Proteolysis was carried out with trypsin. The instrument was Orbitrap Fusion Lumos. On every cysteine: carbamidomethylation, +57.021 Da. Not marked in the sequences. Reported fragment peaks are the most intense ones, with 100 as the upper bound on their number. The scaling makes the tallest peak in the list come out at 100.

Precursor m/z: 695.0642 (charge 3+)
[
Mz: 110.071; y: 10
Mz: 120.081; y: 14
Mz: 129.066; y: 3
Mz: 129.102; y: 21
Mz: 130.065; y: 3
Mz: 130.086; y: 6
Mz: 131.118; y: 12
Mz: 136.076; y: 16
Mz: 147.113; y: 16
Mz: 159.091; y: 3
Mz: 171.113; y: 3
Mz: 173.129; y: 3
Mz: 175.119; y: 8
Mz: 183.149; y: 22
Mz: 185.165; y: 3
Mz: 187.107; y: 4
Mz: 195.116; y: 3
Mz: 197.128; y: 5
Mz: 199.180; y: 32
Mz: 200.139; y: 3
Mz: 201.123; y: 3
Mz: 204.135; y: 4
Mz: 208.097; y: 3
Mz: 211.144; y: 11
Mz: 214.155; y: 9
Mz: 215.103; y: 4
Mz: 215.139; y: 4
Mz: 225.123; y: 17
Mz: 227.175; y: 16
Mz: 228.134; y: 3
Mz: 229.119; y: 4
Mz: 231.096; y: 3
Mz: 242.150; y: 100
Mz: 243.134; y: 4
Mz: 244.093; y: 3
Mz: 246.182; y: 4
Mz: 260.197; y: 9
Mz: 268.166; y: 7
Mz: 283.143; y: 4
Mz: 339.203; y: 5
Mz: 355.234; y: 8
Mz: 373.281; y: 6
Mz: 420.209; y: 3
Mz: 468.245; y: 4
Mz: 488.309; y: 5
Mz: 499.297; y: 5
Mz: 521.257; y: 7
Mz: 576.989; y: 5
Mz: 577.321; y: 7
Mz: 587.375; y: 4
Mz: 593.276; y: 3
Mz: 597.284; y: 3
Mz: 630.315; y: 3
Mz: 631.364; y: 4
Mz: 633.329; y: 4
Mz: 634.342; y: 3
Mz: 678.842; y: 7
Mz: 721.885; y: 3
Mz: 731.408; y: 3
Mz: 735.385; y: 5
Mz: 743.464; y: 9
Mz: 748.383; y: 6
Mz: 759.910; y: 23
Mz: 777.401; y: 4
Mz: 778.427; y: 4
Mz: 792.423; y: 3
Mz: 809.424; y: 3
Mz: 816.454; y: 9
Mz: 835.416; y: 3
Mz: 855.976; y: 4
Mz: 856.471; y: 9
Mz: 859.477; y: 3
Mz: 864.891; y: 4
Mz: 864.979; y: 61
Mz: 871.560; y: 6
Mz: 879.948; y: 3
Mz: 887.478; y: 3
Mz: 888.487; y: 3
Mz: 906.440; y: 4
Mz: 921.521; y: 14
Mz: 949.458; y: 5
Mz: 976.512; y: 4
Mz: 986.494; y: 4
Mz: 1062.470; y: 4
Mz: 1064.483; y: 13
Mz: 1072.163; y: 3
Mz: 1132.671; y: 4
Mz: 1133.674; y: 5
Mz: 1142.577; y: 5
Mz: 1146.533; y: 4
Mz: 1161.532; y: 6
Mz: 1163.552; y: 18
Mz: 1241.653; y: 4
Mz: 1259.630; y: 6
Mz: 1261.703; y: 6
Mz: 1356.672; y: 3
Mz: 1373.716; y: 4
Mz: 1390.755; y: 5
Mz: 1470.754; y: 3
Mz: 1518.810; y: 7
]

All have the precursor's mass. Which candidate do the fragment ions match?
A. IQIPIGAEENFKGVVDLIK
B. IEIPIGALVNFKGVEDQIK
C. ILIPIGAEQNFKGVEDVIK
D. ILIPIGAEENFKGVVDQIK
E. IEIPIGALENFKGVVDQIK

Answer: A (IQIPIGAEENFKGVVDLIK). A count of matched b and y ions gives 18 for A, 3 for B, 3 for C, 3 for D and 3 for E.

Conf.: 99%
Matched peaks: 147.113 [y1], 260.197 [y2], 373.281 [y3], 488.309 [y4], 587.375 [y5], 743.464 [y7], 871.560 [y8], 1132.671 [y10], 1261.703 [y11], 631.364 [y11²⁺], 1390.755 [y12], 1518.810 [y14], 759.910 [y14²⁺], 816.454 [y15²⁺], 864.979 [y16²⁺], 576.989 [y16³⁺], 921.521 [y17²⁺], 242.150 [b2], 355.234 [b3], 129.102 [y1-H2O], 130.086 [y1-NH3], 855.976 [y16-H2O²⁺], 856.471 [y16-NH3²⁺], 225.123 [b2-NH3], 214.155 [a2], 129.066 [internal-GA], 171.113 [internal-IG], 183.149 [internal-IP-CO], 187.107 [internal-VD-CO], 199.180 [internal-LI-CO], 201.123 [internal-DL-CO], 211.144 [internal-IP], 215.103 [internal-VD], 227.175 [internal-LI], 229.119 [internal-DL], 244.093 [internal-EN], 268.166 [internal-PIG], 339.203 [internal-QIP], 468.245 [internal-PIGAE], 597.284 [internal-PIGAEE], 120.081 [imm F], 577.321 [y16³⁺ iso1], 1133.674 [y10 iso1]